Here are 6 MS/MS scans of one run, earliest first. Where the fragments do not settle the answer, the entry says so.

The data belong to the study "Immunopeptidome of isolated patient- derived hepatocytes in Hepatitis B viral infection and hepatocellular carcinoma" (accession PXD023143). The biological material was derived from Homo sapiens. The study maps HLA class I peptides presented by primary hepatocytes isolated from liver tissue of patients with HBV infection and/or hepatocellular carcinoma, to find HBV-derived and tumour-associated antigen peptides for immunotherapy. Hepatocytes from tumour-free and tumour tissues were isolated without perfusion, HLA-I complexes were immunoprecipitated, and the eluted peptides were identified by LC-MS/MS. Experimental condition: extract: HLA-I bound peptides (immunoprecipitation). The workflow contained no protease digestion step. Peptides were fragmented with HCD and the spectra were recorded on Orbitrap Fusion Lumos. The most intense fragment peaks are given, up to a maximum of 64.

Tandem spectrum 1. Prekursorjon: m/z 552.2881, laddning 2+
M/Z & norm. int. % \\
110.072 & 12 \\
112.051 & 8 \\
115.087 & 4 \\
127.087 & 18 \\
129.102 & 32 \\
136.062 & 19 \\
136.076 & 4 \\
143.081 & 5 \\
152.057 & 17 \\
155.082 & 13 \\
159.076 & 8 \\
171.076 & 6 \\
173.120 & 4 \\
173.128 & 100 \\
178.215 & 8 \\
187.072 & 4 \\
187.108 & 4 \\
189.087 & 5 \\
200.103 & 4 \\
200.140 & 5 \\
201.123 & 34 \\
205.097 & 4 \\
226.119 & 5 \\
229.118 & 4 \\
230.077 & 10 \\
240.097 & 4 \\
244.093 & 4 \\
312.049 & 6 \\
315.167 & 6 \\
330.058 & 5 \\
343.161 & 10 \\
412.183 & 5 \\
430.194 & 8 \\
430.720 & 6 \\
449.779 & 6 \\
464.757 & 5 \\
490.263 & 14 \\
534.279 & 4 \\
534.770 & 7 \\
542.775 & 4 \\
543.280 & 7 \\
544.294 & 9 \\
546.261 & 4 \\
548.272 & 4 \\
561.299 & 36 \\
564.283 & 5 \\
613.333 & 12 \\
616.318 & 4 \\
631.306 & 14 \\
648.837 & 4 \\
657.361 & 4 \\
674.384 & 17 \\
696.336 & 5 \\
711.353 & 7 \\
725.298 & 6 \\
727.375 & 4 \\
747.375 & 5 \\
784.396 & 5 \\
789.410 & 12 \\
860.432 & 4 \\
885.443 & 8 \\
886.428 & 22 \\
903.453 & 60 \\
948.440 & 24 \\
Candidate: TVNDIAKANGT (prob. 0.98)
Protein match: Immunoglobulin G-binding protein A (spa, P38507)
Peak annotations:
173.128  a2
903.453  y9
561.299  y6
201.123  b2
886.428  y9-NH3
674.384  y7
490.263  y5
789.410  y8
343.161  int NDI
230.077  int ND
430.194  b4
159.076  y2-H2O
885.443  y9-H2O
543.280  b5
315.167  b3
200.140  int AK
412.183  b4-H2O
657.361  y7-NH3
229.118  int DI

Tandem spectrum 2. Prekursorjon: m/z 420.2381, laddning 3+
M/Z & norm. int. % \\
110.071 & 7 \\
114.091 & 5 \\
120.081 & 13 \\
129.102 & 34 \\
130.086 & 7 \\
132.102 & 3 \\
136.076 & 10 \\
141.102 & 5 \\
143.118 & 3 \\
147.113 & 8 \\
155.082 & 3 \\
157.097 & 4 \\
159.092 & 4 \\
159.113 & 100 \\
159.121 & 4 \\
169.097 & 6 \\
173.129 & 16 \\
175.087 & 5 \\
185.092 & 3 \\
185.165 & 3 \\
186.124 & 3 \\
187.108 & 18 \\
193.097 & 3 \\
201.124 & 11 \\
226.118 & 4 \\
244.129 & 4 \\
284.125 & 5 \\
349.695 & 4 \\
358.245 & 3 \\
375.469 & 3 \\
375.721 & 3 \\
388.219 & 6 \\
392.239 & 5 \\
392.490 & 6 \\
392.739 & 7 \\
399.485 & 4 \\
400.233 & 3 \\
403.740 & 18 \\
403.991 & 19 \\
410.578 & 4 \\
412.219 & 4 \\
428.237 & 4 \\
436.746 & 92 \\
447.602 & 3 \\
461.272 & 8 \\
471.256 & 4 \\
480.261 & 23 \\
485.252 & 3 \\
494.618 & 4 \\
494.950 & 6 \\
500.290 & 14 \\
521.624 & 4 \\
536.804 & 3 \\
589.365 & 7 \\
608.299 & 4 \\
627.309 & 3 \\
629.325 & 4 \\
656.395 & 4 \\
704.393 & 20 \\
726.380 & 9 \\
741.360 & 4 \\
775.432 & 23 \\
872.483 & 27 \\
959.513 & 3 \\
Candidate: unidentified

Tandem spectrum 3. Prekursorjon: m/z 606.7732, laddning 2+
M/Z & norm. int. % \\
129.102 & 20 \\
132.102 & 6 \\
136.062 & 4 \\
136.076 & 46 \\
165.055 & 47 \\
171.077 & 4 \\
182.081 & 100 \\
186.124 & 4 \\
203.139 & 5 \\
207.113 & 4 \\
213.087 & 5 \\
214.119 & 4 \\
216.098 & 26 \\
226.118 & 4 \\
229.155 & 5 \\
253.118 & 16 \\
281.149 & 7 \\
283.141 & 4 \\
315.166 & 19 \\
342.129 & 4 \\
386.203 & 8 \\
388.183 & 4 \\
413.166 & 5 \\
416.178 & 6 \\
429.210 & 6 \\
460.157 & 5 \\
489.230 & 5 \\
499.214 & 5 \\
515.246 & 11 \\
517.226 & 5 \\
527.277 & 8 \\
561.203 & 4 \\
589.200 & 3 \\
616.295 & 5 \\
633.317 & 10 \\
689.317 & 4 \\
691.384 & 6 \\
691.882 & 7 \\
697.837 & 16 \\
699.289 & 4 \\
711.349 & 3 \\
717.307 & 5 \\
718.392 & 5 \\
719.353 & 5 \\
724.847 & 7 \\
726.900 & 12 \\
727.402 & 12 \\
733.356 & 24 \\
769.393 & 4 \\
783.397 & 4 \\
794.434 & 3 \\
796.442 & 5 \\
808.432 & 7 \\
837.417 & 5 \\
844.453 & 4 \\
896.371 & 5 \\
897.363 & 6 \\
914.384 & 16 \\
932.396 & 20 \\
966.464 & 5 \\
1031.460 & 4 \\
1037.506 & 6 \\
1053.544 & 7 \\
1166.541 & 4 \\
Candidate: TNVAETSDGGVY (prob. 0.99)
Peak annotations:
182.081  y1
136.076  immonium Y
216.098  b2
932.396  b10
315.166  b3
914.384  b10-H2O
515.246  b5
386.203  b4
281.149  y2
616.295  b6
186.124  int NV-CO
1031.460  b11
214.119  int NV

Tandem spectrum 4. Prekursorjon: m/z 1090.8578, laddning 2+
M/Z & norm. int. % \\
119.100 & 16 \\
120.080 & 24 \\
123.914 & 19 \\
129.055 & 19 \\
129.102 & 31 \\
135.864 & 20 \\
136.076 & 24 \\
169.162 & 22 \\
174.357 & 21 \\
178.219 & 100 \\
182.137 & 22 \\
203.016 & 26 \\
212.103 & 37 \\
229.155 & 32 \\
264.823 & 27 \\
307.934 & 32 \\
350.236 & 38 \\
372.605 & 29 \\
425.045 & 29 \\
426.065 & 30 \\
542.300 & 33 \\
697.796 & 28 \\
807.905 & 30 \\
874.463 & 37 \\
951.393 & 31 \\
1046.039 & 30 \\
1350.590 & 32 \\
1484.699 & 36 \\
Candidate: no confident match

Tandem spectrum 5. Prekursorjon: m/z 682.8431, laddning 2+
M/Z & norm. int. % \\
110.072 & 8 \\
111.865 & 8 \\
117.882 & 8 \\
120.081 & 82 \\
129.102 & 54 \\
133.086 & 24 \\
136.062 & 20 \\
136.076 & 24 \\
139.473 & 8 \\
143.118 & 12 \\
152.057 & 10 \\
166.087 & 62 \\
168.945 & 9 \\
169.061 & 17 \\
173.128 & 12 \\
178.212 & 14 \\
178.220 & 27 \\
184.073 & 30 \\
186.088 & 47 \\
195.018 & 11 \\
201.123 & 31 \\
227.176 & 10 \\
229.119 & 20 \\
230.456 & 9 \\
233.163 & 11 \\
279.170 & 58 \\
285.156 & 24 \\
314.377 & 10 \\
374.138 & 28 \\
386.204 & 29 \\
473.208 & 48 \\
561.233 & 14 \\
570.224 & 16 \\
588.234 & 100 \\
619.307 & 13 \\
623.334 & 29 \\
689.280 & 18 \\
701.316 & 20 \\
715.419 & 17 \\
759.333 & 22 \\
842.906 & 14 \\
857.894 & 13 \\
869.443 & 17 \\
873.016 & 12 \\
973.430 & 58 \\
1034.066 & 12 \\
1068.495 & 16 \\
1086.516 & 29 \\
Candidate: GQVTPM(ox)EVDILF (prob. 0.98)
Protein match: Electrogenic aspartate/glutamate antiporter SLC25A13, mitochondrial (SLC25A13, Q9UJS0)
Peak annotations:
588.234  int PM(ox)EVD
120.081  immonium F
166.087  y1
973.430  b9
279.170  y2
473.208  int PM(ox)EV
186.088  b2
1086.516  b10
386.204  b4
374.138  int PM(ox)E
285.156  b3
759.333  b7
701.316  int PM(ox)EVDI
169.061  b2-NH3

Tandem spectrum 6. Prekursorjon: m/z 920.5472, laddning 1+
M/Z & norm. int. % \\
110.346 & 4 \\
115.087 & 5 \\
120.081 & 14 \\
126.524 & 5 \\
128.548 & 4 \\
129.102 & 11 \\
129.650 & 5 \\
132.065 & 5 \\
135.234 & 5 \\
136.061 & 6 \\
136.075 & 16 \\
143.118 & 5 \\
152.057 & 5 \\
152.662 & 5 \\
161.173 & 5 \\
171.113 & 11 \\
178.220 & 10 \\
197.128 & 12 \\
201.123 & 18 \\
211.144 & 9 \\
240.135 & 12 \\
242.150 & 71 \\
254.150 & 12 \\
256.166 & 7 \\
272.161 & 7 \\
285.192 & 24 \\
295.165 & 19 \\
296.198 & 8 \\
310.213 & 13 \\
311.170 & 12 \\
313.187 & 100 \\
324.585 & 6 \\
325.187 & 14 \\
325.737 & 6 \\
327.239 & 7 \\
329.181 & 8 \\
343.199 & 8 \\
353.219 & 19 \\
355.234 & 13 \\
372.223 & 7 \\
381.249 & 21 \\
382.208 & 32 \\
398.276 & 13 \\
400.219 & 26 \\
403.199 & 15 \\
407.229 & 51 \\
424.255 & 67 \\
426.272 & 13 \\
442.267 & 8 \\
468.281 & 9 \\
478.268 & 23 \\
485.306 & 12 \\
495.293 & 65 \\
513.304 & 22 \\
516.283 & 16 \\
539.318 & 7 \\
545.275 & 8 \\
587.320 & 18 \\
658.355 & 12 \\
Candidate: GLAAISLYL (prob. 0.90)
Protein match: Intraflagellar transport protein 172 homolog (IFT172, Q9UG01)
Peak annotations:
313.187  b4
242.150  b3
495.293  b6-H2O
285.192  a4
513.304  b6
295.165  y2
136.075  immonium Y
398.276  a5
426.272  b5
254.150  int AIS-H2O
485.306  a6
171.113  b2
343.199  int AAIS
256.166  int LAA
272.161  int AIS
143.118  a2